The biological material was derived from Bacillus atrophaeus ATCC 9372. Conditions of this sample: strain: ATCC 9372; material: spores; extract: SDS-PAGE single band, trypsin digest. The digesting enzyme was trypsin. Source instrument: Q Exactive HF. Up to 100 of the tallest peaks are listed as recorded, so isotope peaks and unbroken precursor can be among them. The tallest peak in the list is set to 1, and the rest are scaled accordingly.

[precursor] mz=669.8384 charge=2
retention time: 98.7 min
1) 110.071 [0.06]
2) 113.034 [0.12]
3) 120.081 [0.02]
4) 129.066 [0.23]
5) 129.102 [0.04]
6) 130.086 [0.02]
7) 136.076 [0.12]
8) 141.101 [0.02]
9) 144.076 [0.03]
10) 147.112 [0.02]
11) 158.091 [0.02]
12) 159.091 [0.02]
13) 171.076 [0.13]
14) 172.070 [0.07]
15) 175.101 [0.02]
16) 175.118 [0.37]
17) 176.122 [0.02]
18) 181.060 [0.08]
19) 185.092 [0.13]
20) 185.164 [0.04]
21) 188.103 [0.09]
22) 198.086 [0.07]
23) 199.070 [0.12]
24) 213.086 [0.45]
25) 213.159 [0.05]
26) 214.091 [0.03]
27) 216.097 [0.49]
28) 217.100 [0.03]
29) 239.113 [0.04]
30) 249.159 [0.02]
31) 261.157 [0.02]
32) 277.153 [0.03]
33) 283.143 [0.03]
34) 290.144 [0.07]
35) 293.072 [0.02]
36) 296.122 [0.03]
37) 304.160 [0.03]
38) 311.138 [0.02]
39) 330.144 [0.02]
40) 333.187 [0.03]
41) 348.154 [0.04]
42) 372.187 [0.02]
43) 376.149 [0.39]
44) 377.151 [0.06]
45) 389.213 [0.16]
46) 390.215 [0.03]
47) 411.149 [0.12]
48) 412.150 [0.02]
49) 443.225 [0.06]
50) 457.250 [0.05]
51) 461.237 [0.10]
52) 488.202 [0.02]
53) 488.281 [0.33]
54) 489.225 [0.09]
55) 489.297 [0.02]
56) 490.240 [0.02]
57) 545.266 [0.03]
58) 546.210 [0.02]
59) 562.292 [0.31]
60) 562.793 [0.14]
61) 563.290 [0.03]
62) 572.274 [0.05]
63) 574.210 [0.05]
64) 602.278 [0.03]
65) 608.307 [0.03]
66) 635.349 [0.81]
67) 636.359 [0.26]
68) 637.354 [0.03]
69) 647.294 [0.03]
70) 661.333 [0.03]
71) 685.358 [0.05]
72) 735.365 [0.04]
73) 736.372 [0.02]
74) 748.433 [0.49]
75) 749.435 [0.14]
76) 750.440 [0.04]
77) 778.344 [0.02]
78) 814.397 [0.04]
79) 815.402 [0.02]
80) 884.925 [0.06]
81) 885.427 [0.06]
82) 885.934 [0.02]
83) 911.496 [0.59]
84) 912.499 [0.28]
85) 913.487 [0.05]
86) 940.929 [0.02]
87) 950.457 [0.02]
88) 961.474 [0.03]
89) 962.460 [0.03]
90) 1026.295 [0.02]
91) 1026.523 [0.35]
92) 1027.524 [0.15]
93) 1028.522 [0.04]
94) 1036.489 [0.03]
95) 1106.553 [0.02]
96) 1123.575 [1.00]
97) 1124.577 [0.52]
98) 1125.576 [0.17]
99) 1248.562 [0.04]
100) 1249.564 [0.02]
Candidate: TNPDYLFVVDR
Estimated probability: 0.99
PTMs: none | Chemical formula: C61H91N15O19 | Monoisotopic mass: 1337.6616 Da | Error: +0.5 ppm | Intensity explained: 80% | Cleavages seen: 9 of 10 | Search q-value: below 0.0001 | Organism: Bacillus atrophaeus
Marked peaks:
  120.081 F immonium
  136.076 Y immonium
  158.091 y_1-17
  175.118 y_1
  176.122 y_1 M+1
  185.092 PD-28 internal
  188.103 a_2
  198.086 b_2-18
  199.070 b_2-17
  213.086 PD internal
  214.091 PD internal M+1
  216.097 b_2
  217.100 b_2 M+1
  249.159 YL-28 internal
  261.157 LF internal
  277.153 YL internal
  290.144 y_2
  296.122 b_3-17
  372.187 y_3-17
  376.149 PDY internal
  377.151 PDY internal M+1
  389.213 y_3
  390.215 y_3 M+1
  411.149 b_4-17
  412.150 b_4-17 M+1
  461.237 FVVD internal
  488.281 y_4
  562.292 y_9(2+)
  562.793 y_9(2+) M+1
  563.290 y_9(2+) M+2
  574.210 b_5-17
  635.349 y_5
  636.359 y_5 M+1
  735.365 PDYLFV internal
  736.372 PDYLFV internal M+1
  748.433 y_6
  749.435 y_6 M+1
  750.440 y_6 M+2
  911.496 y_7
  912.499 y_7 M+1
  950.457 b_8
  1026.523 y_8
  1027.524 y_8 M+1
  1028.522 y_8 M+2
  1106.553 y_9-17
  1123.575 y_9
  1124.577 y_9 M+1
  1125.576 y_9 M+2